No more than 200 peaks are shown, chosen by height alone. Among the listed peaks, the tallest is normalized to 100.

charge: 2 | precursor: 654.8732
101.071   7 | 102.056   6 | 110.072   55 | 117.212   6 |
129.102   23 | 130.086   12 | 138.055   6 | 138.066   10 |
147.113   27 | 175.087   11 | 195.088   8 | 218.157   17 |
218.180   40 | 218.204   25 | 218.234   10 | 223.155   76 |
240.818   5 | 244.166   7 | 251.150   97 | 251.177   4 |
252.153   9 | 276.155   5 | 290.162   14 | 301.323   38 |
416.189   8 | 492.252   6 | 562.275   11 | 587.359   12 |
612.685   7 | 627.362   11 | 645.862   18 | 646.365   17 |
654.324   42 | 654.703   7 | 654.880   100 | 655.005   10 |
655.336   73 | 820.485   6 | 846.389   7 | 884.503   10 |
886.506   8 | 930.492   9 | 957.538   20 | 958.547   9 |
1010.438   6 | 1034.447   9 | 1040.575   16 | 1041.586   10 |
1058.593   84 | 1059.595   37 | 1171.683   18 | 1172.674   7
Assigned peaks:
  251.150 b_2
  1058.593 y_10
  223.155 a_2
  110.072 H immonium
  1059.595 y_10 13C
  147.113 y_1
  129.102 y_1-H2O
  957.538 y_9
  645.862 precursor-H2O²⁺
  1171.683 y_11
  646.365 precursor-H2O²⁺ 13C
  1040.575 y_10-H2O
  587.359 y_5
  130.086 y_1-NH3
  1041.586 y_10-H2O 13C
  958.547 y_9 13C
  252.153 b_2 13C
  886.506 y_8
ID: HLTAALDRGNLK
Conf.: near certain, 99%
Could also be: -
Chemical formula: C56H97N19O17 | Theoretical neutral mass: 1307.7310 Da | Share of listed intensity explained: 50% | Backbone bonds with an ion: 6 of 11 | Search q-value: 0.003 | Source protein: Tetratricopeptide repeat protein 7B (Ttc7b, E9Q6P5) | Protein positions: 81-92 | Organism: Mus musculus | Observed mass: 1307.732 Da | Stretches of unproven order: A5-D7, R8-L11

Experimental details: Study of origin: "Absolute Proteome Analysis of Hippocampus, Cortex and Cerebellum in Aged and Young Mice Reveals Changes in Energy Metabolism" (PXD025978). The sample under study is from Mus musculus. Sample conditions: strain: C57BL/10J; extract: SDS lysate, MED FASP LysC and trypsin digest. Proteins were proteolysed with trypsin. Mass spectrometer: Q Exactive HF. Fragmentation method: HCD.